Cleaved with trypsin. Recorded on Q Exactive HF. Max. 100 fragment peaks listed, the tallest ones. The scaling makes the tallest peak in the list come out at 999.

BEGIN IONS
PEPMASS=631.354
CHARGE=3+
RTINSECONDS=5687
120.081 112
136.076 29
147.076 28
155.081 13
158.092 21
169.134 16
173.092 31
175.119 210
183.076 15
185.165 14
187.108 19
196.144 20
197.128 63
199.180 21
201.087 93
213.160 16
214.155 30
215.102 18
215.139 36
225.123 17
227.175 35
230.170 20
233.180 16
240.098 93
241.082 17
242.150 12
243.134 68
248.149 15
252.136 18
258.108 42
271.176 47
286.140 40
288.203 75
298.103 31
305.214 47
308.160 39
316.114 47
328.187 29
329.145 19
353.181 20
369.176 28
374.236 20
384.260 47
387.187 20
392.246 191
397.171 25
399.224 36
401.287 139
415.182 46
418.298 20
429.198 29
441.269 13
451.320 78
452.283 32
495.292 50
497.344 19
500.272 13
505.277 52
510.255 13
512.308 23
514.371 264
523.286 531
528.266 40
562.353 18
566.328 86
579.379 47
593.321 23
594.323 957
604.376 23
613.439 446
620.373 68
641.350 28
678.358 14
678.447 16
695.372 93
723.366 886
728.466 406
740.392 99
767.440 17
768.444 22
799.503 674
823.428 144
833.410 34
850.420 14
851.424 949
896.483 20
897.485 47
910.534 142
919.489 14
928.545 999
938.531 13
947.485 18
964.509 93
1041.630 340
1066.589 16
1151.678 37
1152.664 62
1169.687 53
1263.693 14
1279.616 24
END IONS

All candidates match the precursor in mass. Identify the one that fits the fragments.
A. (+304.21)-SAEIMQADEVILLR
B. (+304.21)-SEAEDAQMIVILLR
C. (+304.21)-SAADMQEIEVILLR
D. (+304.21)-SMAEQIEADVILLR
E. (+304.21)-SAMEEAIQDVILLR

D, which is (+304.21)-SMAEQIEADVILLR.

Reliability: 99%
Fragment ions:
| m/z | ion |
|---|---|
| 158.09 | y1-NH3 |
| 173.09 | internal-AE-CO |
| 175.12 | y1 |
| 183.08 | internal-AE-H2O |
| 185.17 | internal-VI-CO |
| 187.11 | internal-DV-CO |
| 199.18 | internal-IL-CO |
| 201.09 | internal-AE |
| 213.16 | internal-VI |
| 214.16 | internal-QI-CO |
| 215.10 | internal-DV |
| 215.14 | internal-IE-CO |
| 225.12 | internal-IE-H2O |
| 227.18 | internal-IL |
| 240.10 | internal-EQ-H2O |
| 242.15 | internal-QI |
| 243.13 | internal-IE |
| 258.11 | internal-EQ |
| 271.18 | y2-NH3 |
| 286.14 | internal-ADV |
| 288.20 | y2 |
| 298.10 | internal-EAD-H2O |
| 305.21 | tag ion |
| 316.11 | internal-EAD |
| 328.19 | internal-DVI |
| 329.15 | internal-AEQ |
| 384.26 | y3-NH3 |
| 392.25 | b1 |
| 399.22 | internal-ADVI |
| 401.29 | y3 |
| 415.18 | internal-EADV |
| 429.20 | internal-IEAD |
| 441.27 | internal-DVIL |
| 495.29 | a2 |
| 497.34 | y4-NH3 |
| 505.28 | b2-H2O |
| 512.31 | y9-H2O(2+) |
| 514.37 | y4 |
| 523.29 | b2 |
| 566.33 | a3 |
| 594.32 | b3 |
| 613.44 | y5 |
| 641.35 | y11-NH3(2+) |
| 695.37 | a4 |
| 723.37 | b4 |
| 728.47 | y6 |
| 799.50 | y7 |
| 823.43 | a5 |
| 833.41 | b5-H2O |
| 851.42 | b5 |
| 910.53 | y8-H2O |
| 928.55 | y8 |
| 947.49 | b6-NH3 |
| 964.51 | b6 |
| 1041.63 | y9 |
| 1151.68 | y10-H2O |
| 1152.66 | y10-NH3 |
| 1169.69 | y10 |
| 1279.62 | b9 |
Likely also present: (+304.21)-FPAFELGFVQK(+304.21)/3 at m/z 631.04, with y1 451.32, y2 579.38, b3 620.37, y3 678.45, b4 767.44, b5 896.48, b7 1066.59